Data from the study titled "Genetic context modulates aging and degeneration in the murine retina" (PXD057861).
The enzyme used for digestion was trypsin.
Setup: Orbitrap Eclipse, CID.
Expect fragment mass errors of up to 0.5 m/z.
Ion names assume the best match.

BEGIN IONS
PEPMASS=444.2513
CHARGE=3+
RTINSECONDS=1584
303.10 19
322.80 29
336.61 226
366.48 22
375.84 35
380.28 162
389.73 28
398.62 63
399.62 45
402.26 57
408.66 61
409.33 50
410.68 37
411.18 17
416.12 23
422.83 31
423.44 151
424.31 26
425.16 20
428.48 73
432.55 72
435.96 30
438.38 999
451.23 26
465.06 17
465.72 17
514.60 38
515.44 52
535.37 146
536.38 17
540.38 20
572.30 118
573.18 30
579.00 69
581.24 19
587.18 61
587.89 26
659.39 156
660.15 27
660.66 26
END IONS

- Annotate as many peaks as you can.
  - 438.38: precursor-H2O^3+
- 336.61: b3^2+
- 380.28: b4^2+
- 659.39: y6
- 535.37: b2
- 572.30: y5
- 402.26: y3
- 515.44: y4
- 573.18: y5 M+1
- 536.38: b2 M+1

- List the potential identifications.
  (tmtpro)-TEHSGLVQR
Confidence: very high
Other candidates: -

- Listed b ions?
  b2, b3 and b4.

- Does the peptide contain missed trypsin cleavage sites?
  None were missed.

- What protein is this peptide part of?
  Golgin subfamily A member 4 (Golga4, Q91VW5), residues 1572 to 1580.

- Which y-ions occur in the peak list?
  y3, y4, y5 and y6.